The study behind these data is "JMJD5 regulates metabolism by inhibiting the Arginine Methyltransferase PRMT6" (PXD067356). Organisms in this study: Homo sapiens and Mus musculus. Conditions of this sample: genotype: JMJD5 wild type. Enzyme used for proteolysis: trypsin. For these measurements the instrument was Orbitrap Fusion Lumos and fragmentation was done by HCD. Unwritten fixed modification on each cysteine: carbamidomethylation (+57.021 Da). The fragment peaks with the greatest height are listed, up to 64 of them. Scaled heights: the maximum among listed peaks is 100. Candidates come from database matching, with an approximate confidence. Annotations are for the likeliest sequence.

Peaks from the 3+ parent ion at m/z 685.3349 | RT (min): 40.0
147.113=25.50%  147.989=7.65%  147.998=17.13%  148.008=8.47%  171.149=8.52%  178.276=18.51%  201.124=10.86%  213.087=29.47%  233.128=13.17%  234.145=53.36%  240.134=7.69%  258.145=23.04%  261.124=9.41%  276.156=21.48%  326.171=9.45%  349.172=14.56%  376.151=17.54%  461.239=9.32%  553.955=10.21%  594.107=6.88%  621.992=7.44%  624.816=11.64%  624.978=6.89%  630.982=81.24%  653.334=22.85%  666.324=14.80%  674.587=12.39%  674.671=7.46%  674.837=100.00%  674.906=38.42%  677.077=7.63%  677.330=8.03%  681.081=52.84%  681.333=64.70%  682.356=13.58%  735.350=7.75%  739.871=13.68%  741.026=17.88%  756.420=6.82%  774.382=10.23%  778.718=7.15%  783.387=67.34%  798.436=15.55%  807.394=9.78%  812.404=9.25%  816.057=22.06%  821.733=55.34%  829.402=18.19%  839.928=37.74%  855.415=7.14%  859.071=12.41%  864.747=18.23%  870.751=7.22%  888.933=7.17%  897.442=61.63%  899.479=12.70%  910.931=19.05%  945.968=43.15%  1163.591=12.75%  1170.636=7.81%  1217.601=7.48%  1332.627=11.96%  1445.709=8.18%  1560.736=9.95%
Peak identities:
- y1, 147.11
- y2, 234.15
- y3, 349.17
- y10, 1163.59
- y12++, 682.36
- y13++, 739.87
- y14++, 783.39
- y15++, 839.93
- y16++, 897.44
- y17++, 945.97
- y17+++, 630.98
- b2, 261.12
- b3, 376.15
- b16++, 910.93
- y14-H2O++, 774.38
- y16-NH3++, 888.93
- a2, 233.13
- int PDI, 326.17
Shortlist:
- YPDISDSISTERILDDSK	99%
PTMs: none; Explained intensity: 39%; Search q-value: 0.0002; Order not shown by the fragments: S7-I8, S9-D15